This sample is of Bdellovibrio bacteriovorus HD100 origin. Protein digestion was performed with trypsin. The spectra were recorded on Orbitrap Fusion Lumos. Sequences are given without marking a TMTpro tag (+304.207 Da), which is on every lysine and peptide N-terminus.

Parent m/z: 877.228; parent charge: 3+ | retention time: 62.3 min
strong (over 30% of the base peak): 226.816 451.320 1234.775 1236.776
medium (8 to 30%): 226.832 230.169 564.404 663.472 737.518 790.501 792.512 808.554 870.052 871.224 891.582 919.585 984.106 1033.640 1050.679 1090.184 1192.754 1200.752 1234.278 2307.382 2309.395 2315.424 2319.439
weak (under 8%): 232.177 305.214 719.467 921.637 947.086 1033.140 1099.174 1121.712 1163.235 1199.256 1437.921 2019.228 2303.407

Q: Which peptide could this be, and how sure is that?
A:
  KAIEAAGGKVEVIK [99%]

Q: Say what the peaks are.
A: y1 = 451.320 | b11^2 = 984.106 | b12^2 = 1033.640 | b13^2 = 1090.184 | b9^2 = 870.052 | y4 = 792.512 | y2 = 564.404 | b10^2 = 919.585 | b1 = 737.518 | b4 = 1050.679 | b6 = 1192.754 | y3 = 663.472 | y10^2 = 790.501 | y5 = 891.582 | prec-18^3 = 871.224 | b2 = 808.554 | b3 = 921.637 | y8^2 = 719.467 | cleaved tag = 305.214 | b5 = 1121.712 | y13^2 = 947.086 | y8 = 1437.921

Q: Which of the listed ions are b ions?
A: b1, b2, b3, b4, b5, b6, b9, b10, b11, b12 and b13.

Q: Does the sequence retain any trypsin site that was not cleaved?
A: 2 skipped, after K1 and K9.

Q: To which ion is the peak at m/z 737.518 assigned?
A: The peak at m/z 737.518 is the ion b1, which here means the first residue (K), charge 1+.

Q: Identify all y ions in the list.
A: y1, y2, y3, y4, y5, y8, y10 and y13.